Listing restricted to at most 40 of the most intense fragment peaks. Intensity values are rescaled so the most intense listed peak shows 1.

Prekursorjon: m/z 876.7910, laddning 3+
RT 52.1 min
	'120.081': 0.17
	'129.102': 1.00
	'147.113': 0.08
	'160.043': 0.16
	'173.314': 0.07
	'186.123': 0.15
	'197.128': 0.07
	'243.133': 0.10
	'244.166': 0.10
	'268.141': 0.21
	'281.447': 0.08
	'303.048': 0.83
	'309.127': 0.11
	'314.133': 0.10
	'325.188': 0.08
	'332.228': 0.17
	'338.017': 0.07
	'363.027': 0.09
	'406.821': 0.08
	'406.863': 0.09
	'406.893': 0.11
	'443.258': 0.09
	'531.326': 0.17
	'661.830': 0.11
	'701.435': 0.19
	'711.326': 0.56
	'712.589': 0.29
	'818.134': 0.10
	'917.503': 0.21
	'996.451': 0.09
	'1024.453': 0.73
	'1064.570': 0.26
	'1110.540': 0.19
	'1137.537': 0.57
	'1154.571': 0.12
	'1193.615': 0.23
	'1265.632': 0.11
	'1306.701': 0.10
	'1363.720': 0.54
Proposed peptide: (-17.03)-QRPSGAMPSEIKGLEFSEGLAQGKK, probability 99%
Modified residues: cyclisation to pyroglutamate on the N-terminus
Formula: C114H186N32O37S
Mass error: +5.1 ppm
Bonds covered: 13 of 24
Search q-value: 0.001
Protein: Noggin (NOG, Q13253)
Protein's organism: Homo sapiens
Observed mass: 2627.351 Da
Order not shown by the fragments: Q1-R2, P3-M7, P8-E10, S17-E18, G19-L20, A21-Q22, G23-K24
Assignments: 120.081 F immonium, 129.102 y1-H2O, 147.113 y1, 186.123 int(KG), 243.133 int(EI), 268.141 b2, 314.133 int(PSE), 332.228 y3, 443.258 y4-NH3, 531.326 y5, 661.830 b13^2, 701.435 y7, 711.326 b7, 917.503 y9, 996.451 a10, 1024.453 b10, 1064.570 y10, 1137.537 b11, 1193.615 y11, 1265.632 b12, 1306.701 y12, 1363.720 y13

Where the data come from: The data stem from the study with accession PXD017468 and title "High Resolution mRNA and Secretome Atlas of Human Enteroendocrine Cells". In terms of species, the sample is from Homo sapiens. Sample details: material: organoid conditioned medium; treatment: forskolin; dose: 10 µM; time: 24 h secretion after 5 days differentiation; extract: 10 kDa filtrate, endogenous peptides. Digestion protease: trypsin. Run on Q Exactive HF, fragmented with HCD.